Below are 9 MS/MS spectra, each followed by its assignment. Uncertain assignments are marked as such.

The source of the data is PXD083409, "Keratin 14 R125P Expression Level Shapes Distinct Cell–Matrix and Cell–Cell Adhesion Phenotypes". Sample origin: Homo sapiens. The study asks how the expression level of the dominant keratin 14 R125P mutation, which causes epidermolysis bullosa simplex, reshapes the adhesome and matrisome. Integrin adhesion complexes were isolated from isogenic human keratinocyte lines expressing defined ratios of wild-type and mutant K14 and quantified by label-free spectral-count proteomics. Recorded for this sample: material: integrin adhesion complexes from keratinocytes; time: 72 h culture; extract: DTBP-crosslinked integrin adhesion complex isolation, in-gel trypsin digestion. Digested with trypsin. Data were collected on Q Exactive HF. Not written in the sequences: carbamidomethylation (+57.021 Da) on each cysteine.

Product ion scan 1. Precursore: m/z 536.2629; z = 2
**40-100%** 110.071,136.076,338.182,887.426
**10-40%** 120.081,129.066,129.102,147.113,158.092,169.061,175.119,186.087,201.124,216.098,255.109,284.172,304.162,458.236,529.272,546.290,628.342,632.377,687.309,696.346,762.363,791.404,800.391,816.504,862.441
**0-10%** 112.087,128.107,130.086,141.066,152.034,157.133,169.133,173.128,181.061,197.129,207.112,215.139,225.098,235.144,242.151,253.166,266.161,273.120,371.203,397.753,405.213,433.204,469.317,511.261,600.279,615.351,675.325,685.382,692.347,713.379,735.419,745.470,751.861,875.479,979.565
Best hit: no confident match

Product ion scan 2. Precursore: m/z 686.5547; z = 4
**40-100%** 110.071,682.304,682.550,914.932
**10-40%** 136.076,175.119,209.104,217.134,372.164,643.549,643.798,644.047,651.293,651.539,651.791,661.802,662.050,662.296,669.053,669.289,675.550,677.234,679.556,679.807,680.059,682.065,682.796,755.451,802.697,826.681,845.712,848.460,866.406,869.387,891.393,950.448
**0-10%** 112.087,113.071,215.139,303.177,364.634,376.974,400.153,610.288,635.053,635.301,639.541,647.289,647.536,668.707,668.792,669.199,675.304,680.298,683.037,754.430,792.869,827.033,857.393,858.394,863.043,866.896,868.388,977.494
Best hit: no confident match

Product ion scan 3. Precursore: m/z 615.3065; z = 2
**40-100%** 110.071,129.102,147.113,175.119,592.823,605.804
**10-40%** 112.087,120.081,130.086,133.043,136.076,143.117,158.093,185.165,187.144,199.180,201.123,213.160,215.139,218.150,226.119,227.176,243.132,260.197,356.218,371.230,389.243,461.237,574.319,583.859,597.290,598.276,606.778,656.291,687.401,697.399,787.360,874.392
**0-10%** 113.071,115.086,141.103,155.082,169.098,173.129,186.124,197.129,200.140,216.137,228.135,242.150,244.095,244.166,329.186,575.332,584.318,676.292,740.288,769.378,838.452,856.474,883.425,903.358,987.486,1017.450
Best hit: unassigned

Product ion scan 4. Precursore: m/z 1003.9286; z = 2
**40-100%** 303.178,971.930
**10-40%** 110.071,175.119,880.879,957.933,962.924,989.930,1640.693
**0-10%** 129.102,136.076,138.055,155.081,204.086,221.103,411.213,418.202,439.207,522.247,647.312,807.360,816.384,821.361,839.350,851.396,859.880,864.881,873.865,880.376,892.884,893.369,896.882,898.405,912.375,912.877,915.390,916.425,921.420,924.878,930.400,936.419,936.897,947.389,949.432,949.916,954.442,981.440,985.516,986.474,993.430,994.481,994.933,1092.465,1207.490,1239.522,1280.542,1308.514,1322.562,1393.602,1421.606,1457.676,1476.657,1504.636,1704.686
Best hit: unidentified

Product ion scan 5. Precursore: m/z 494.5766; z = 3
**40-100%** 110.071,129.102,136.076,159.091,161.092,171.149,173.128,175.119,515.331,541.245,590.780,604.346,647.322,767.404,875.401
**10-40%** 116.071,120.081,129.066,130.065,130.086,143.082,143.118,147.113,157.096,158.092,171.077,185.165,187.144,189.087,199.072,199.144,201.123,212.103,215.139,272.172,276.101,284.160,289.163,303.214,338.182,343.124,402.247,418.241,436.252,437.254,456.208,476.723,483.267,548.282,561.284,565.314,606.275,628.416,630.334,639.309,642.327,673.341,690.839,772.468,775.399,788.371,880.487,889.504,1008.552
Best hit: unassigned

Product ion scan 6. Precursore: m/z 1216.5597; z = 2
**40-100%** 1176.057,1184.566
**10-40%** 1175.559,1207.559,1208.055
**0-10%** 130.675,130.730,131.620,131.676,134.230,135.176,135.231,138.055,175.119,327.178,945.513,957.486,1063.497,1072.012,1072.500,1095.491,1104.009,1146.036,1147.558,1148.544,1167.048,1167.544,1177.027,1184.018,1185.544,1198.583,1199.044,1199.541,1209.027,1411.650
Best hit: QPHNYYSHRVENVASSSGPM(+15.99)R
Confidence: 60%
Assigned peaks: y1 = 175.12, y19^2 = 1104.01, b11 = 1411.65, y19-64^2 = 1072.01, y19-17^2 = 1095.49, precursor-64^2 = 1184.57, precursor-18^2 = 1207.56, precursor-17^2 = 1208.06

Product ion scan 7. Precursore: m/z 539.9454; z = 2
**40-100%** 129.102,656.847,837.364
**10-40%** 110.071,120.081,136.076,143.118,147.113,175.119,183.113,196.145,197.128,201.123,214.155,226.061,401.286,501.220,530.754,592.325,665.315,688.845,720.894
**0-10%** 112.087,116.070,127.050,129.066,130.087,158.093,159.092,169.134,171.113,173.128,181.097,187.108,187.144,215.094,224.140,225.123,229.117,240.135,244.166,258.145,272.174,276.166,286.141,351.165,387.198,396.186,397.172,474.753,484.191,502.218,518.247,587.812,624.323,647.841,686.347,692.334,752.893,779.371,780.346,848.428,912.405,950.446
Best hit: no reliable match

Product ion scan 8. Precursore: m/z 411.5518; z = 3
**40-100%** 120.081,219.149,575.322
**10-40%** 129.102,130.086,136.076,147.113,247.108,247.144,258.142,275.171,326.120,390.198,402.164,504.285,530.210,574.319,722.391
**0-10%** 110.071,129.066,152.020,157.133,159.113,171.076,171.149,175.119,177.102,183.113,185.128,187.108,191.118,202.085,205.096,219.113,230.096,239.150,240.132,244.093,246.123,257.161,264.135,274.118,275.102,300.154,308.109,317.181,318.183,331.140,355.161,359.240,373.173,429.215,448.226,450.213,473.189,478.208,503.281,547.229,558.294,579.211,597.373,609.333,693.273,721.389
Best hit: not identified

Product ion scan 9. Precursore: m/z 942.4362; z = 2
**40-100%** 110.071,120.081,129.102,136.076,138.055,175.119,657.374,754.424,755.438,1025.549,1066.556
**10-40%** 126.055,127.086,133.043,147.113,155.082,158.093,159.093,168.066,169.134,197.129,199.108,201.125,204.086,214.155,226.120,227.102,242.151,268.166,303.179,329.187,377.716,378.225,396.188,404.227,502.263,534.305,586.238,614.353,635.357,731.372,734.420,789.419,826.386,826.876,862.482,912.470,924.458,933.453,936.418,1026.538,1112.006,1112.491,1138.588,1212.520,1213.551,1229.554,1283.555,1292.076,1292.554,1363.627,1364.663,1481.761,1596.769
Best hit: unknown